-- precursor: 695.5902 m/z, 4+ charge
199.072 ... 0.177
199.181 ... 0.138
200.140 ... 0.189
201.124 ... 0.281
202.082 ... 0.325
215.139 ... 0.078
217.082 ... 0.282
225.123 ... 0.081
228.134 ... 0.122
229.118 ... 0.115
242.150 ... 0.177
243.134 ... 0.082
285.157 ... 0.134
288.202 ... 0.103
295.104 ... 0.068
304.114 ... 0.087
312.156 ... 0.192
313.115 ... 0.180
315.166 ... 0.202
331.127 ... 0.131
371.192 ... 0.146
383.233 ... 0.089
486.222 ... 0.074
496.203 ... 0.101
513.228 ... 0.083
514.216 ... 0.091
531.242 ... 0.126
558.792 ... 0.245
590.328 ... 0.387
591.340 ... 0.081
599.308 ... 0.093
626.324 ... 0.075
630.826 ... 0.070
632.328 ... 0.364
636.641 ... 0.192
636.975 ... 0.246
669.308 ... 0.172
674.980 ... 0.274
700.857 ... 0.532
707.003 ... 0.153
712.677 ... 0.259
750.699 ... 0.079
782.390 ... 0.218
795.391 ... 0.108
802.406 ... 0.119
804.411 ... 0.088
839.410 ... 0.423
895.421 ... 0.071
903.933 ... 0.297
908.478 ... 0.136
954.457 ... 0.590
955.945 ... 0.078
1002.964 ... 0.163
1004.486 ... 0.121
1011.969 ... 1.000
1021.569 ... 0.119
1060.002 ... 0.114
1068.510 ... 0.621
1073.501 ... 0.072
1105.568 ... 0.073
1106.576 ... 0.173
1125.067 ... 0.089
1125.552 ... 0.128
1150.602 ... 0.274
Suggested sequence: LSESNLLDTENYHFASRPDTQVSR
Reliability: firm, 99%
Other contenders: none close
Modified residues: none
Elemental formula: C118H183N35O43
Mass error: +3.9 ppm
Matched intensity: 72%
Bond coverage: 13 of 23
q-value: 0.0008
Protein's organism: Caenorhabditis elegans
Residues whose order the peaks leave open: L1-S2, E3-N5, A15-R17, P18-D19, T20-R24
Peaks accounted for: y17(2+) 1011.97, y18(2+) 1068.51, y16(2+) 954.46, y12(2+) 700.86, y14(2+) 839.41, y5 590.33, y11(2+) 632.33, SN internal 202.08, y15(2+) 903.93, SE internal 217.08, b2 201.12, y17(3+) 674.98, y18(3+) 712.68, y16(3+) 13C 636.98, y10(2+) 558.79, y13(2+) 782.39, SNL internal 315.17, y16(3+) 636.64, b3-18 312.16, NL-28 internal 200.14, ESN-18 internal 313.12, SE-18 internal 199.07, y17-18(2+) 1002.96, ESN internal 331.13, b5 531.24, NL internal 228.13, y7 802.41, LD internal 229.12, y18-17(2+) 1060.00, b5-17 514.22, SES internal 304.11, b5-18 513.23, y15-17(2+) 895.42
Likely co-fragmented peptide: IQELLEQYEVK [z=2] - b2 242.15, b3 371.19, y6 795.39, y7 908.48, y9 1150.60

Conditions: Organisms in this study: Caenorhabditis elegans and Homo sapiens. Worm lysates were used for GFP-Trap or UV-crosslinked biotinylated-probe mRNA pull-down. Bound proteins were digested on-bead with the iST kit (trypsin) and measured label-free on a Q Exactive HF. The digestion used trypsin. Instrument: Q Exactive HF (fragmentation by HCD).